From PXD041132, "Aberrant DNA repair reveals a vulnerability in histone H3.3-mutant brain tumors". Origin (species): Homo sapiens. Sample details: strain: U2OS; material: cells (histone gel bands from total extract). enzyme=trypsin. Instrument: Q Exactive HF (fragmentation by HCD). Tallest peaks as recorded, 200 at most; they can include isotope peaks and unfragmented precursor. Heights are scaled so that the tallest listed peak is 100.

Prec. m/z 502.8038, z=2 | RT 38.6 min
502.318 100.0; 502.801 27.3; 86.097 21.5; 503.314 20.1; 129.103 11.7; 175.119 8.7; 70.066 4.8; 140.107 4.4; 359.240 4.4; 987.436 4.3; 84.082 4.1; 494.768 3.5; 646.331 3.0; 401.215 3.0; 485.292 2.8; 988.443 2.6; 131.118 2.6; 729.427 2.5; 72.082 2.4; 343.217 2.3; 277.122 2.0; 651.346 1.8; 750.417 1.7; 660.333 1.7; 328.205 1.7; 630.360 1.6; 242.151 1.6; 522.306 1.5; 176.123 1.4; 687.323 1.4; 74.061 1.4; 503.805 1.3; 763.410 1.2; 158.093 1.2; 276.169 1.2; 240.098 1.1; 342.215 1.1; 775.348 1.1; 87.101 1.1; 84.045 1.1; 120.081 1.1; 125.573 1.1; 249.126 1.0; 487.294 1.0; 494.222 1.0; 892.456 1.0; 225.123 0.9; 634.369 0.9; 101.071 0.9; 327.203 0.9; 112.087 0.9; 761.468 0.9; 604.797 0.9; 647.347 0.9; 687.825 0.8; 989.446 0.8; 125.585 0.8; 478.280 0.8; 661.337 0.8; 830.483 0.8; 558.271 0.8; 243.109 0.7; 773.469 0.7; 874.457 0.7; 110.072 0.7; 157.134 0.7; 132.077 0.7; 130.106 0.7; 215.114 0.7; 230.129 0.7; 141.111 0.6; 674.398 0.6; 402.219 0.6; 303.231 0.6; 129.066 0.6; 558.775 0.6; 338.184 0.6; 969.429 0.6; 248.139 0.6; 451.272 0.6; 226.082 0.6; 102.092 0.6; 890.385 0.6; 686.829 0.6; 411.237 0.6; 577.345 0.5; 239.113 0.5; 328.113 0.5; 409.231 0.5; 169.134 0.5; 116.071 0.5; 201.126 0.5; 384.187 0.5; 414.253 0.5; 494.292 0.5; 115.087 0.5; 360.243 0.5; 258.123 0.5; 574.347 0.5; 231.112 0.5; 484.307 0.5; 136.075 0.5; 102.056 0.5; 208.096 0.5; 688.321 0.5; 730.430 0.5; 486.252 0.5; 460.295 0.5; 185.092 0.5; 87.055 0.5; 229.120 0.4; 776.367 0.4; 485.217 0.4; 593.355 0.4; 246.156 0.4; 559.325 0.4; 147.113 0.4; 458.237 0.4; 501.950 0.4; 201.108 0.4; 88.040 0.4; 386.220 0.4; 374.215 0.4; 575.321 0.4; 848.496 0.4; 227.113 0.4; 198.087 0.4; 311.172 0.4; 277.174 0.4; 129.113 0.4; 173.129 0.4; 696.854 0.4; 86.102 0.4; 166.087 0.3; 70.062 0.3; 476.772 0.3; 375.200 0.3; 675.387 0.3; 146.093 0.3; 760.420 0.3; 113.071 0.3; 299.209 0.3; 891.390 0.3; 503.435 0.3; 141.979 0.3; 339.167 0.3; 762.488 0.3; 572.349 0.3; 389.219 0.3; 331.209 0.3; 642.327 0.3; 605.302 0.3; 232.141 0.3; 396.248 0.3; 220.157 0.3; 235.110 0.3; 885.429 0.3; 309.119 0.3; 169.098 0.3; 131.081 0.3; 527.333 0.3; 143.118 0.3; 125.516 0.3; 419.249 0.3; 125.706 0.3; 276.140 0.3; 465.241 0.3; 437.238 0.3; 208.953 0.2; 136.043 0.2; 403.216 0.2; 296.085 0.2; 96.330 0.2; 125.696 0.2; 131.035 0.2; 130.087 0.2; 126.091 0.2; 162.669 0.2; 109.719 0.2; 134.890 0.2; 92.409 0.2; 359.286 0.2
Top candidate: SRK[+56.0262]VFVGR
Conf.: uncertain
What each peak is:
- V immonium, 72.082
- R-NH3 immonium, 112.087
- F immonium, 120.081
- R immonium, 129.113
- y1-NH3, 158.093
- y1, 175.119
- y1+i, 176.123
- y2-NH3, 215.114
- b2-NH3, 227.113
- y2, 232.141
- y3, 331.209
- b3-NH3, 411.237
- y4, 478.280
- parent-NH3²⁺, 494.292
- parent²⁺, 502.801
- b4, 527.333
- y5, 577.345
- b5, 674.398
- y6, 761.468
- b6, 773.469
- b7, 830.483